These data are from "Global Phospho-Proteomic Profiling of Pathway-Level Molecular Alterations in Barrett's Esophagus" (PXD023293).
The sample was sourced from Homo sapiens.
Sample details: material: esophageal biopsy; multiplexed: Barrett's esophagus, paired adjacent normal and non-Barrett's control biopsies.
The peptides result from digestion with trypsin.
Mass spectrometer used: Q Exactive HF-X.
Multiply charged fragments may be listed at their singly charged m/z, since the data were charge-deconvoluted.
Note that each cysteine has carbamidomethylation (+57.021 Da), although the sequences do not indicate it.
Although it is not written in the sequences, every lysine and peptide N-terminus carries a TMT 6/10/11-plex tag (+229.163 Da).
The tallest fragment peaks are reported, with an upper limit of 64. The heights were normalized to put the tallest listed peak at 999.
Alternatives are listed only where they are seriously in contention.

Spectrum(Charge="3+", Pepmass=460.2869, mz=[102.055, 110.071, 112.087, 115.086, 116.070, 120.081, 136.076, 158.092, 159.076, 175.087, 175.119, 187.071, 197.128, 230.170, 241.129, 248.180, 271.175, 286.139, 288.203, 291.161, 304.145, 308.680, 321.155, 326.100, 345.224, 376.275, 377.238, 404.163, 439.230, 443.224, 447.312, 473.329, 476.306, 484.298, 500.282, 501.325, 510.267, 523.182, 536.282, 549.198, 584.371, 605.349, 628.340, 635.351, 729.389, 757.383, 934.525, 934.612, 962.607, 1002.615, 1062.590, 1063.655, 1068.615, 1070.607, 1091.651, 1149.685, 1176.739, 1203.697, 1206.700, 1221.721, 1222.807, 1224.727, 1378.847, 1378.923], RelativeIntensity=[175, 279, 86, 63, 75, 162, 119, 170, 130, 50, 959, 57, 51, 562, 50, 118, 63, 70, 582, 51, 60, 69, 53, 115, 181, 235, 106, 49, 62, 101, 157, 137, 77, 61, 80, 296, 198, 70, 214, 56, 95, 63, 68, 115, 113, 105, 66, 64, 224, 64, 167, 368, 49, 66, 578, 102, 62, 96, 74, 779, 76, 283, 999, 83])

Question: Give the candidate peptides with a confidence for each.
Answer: FVEKEIR (prob. 98%)

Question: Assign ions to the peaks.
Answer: y1 (175.12); y2 (288.20); y6 (1002.62); b1 (377.24); b2 (476.31); b3 (605.35); b4 (962.61); b5 (1091.65); y1-NH3 (158.09); y2-NH3 (271.18); a4 (934.61); a5 (1063.66); parent (1378.85); imm. E (102.06); imm. R-NH3 (112.09); imm. F (120.08); cleaved tag (230.17)

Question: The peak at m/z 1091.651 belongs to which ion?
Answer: The annotation at m/z 1091.651 is b5, which stands for the first 5 residues (FVEKE), charge 1+.

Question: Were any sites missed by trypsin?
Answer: Yes: after K4 (1 in all).

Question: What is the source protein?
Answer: V-type proton ATPase 116 kDa subunit a 1 (ATP6V0A1, Q93050), residues 67 to 73.

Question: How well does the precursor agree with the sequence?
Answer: Against the calculated m/z of 460.2868, the error is +0.2 ppm.